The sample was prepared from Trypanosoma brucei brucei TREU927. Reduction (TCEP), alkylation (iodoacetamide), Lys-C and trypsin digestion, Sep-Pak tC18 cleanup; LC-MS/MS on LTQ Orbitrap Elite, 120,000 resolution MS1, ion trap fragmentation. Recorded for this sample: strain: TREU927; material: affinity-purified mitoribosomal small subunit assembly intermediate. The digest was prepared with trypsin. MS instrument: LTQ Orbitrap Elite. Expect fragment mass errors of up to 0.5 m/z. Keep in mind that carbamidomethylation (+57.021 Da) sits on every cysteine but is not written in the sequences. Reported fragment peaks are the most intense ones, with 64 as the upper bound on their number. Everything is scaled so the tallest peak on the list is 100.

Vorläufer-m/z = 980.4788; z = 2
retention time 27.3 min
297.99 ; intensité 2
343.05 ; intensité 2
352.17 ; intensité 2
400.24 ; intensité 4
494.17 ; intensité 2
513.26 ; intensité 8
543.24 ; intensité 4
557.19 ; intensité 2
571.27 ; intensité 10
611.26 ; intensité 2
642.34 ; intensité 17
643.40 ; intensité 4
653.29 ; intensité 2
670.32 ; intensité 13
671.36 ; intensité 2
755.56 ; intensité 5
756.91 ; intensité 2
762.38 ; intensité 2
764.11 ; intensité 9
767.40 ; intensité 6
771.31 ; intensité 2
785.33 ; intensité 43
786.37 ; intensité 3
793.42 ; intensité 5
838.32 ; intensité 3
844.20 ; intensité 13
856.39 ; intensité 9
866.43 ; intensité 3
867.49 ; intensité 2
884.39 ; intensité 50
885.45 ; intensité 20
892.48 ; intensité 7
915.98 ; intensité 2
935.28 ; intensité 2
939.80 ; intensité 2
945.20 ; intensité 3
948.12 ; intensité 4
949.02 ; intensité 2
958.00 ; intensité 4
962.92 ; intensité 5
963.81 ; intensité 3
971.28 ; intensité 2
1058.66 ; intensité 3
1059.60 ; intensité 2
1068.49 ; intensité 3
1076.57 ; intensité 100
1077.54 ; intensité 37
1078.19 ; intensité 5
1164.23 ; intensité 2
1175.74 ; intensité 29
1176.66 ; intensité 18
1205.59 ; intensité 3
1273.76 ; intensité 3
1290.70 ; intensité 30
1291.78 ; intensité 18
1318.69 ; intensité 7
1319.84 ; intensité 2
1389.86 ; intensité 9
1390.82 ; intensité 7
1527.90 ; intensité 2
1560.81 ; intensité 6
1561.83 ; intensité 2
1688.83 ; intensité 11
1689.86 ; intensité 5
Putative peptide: LCCHVDVPSHIELQPR (0.99)
Modifications: only the fixed ones; Molecular formula: C83H134N26O25S2; Explained intensity: 88%; Bonds covered: 12 of 15; Protein's organism: Trypanosoma brucei; Measured neutral mass: 1958.943 Da
Annotated peaks: y3 = 400.24; y4 = 513.26; a4 = 543.24; b4 = 571.27; y5 = 642.34; y5+i = 643.40; b5 = 670.32; b5+i = 671.36; y6 = 755.56; y13^2 = 764.11; b6-H2O = 767.40; b6 = 785.33; b6+i = 786.37; y14^2 = 844.20; a7 = 856.39; b7-H2O = 866.43; b7-H2O+i = 867.49; b7 = 884.39; b7+i = 885.45; y7 = 892.48; y9-H2O = 1058.66; b9 = 1068.49; y9 = 1076.57; y9+i = 1077.54; y10 = 1175.74; y10+i = 1176.66; b10 = 1205.59; y11-NH3 = 1273.76; y11 = 1290.70; y11+i = 1291.78; b11 = 1318.69; b11+i = 1319.84; y12 = 1389.86; y12+i = 1390.82; b13 = 1560.81; b13+i = 1561.83; b14 = 1688.83; b14+i = 1689.86